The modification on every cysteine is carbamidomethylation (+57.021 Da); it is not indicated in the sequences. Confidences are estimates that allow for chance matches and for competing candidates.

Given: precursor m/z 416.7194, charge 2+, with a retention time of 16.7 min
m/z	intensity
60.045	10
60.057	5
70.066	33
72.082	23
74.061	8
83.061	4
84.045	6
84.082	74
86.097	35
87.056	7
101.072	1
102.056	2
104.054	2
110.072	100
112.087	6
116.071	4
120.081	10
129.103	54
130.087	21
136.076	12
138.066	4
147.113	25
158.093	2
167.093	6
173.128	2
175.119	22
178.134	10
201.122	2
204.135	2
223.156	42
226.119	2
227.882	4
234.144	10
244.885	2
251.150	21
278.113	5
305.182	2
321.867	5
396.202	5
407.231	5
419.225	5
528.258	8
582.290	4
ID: HIYNASK
Match confidence: very strong, 99%
Calculated mass: 831.4239 Da
Error: +0.4 ppm
Bonds covered: 5 of 6
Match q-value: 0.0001
Neutral mass: 831.424 Da
Peak labels:
mz,ion
60.045,Imm-S
84.082,Imm-K-NH3
86.097,Imm-L/I
87.056,Imm-N
110.072,Imm-H
129.103,y1-H2O
130.087,y1-NH3
136.076,Imm-Y
147.113,y1
223.156,a2
234.144,y2
251.150,b2
278.113,int YN
305.182,y3
396.202,b3-H2O
419.225,y4
528.258,b4
582.290,y5

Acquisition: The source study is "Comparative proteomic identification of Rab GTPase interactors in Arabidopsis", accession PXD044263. The sample originates from Arabidopsis thaliana. The sample: strain: Col-0; material: roots; treatment: naphthyl acetic acid; dose: 5 µM; time: 3 days after treatment (17 days growth); medium: 0.3x Murashige and Skoog, 1% sucrose, liquid; extract: anti-GFP co-immunoprecipitation of crosslinked microsomes. Protein digestion was performed with trypsin. Mass spectrometer used: Q Exactive.